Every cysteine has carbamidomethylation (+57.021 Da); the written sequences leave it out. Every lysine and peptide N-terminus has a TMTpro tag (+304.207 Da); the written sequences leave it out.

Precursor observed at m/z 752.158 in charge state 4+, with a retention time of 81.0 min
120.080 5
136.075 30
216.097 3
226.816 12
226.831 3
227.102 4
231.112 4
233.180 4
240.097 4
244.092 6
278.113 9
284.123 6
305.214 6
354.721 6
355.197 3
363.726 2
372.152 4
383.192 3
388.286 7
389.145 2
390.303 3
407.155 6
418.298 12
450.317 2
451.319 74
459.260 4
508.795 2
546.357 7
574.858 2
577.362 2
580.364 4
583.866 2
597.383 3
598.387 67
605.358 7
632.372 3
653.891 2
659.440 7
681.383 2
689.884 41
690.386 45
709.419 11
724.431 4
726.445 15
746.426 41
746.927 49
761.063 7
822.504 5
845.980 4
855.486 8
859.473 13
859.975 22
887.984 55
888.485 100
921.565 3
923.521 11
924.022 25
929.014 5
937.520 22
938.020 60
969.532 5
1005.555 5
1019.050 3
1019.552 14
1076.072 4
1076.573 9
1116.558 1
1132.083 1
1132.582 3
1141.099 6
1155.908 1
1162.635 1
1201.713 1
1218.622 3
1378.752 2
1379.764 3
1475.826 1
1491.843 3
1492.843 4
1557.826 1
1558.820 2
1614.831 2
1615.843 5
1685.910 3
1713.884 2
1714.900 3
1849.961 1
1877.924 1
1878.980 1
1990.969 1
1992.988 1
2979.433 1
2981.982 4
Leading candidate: IQLYVARDDLPEGVYNEQFK, 99%
Modified residues: only the fixed ones | Elemental formula: C125[13C]14H215N29[15N]4O40 | Calculated mass: 3004.6155 Da | Intensity explained: 75% | Backbone bonds with an ion: 17 of 19 | Precursor neutral mass: 3004.603 Da | Order not fixed by the main ion series: A6-R7, P11-E12
Fragment ions:
120.080,imm(F)
136.075,imm(Y)
216.097,internal NE-CO
227.102,internal PE
244.092,internal NE
278.113,internal YN
284.123,internal PEG
305.214,cleaved tag
363.726,y3++
372.152,internal NEQ
383.192,internal PEGV
389.145,internal YNE-H2O
390.303,a1
407.155,internal YNE
418.298,b1
451.319,y1
546.357,b2
574.858,b7++
598.387,y2
632.372,b8++
659.440,b3
689.884,b9++
690.386,b9++ M+1
709.419,y3-NH3
726.445,y3
746.426,b10++
746.927,b10++ M+1
822.504,b4
855.486,y4
859.473,b12++
859.975,b12++ M+1
887.984,b13++
888.485,b13++ M+1
921.565,b5
929.014,b14-NH3++
937.520,b14++
969.532,y5
1019.050,b15++
1076.072,b16++
1076.573,b16++ M+1
1132.083,b17-NH3++
1132.582,b17-NH3++ M+1
1378.752,b9
1379.764,b9 M+1
1491.843,b10
1492.843,b10 M+1

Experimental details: Proteins were digested with trypsin. Instrument = Orbitrap Fusion Lumos.